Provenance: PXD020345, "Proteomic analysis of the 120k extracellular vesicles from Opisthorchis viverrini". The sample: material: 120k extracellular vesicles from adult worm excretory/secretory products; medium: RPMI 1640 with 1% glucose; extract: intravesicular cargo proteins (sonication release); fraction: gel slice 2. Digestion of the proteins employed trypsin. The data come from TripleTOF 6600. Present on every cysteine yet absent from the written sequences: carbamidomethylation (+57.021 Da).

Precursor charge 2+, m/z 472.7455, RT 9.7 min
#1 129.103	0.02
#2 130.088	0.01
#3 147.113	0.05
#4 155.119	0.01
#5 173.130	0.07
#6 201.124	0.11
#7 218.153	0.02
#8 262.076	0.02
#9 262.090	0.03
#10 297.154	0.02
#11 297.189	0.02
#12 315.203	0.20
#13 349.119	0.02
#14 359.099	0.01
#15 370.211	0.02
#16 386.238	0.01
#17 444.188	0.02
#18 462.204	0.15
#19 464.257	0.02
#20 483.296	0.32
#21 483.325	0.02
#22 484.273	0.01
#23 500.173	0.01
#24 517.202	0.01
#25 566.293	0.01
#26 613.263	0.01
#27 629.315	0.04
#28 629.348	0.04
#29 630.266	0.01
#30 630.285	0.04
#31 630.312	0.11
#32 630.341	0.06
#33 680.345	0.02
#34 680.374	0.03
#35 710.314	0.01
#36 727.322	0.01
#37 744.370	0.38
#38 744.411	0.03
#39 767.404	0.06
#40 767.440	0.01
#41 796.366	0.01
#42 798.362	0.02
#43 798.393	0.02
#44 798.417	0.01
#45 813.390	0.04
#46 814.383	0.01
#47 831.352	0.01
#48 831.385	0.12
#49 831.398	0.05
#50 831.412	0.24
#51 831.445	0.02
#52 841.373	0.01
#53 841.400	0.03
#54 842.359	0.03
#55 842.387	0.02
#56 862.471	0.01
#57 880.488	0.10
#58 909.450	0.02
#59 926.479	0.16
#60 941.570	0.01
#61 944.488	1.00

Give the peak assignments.
147.113,y1
218.153,y2
315.203,y3
386.238,y4
483.296,y5
630.341,y6
744.370,y7
831.398,y8
201.124,b2
462.204,b4
630.285,b6
727.322,b7
798.393,b8
129.103,y1-H2O
130.088,y1-NH3
297.189,y3-H2O
680.374,y7-CH4SO
767.404,y8-CH4SO
813.390,y8-H2O
814.383,y8-NH3
297.154,b3-H2O
444.188,b4-H2O
566.293,b6-CH4SO
613.263,b6-NH3
710.314,b7-NH3
173.130,a2
944.488,p
262.090,internal-NM(ox)
349.119,internal-SNM(ox)

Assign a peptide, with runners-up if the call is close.
LSNM(ox)PAPAK
How sure: near certain, 99%
Other possibilities: none found

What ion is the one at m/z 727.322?
The annotation at m/z 727.322 is b7, which stands for the first 7 residues (LSNMPAP), charge 1+.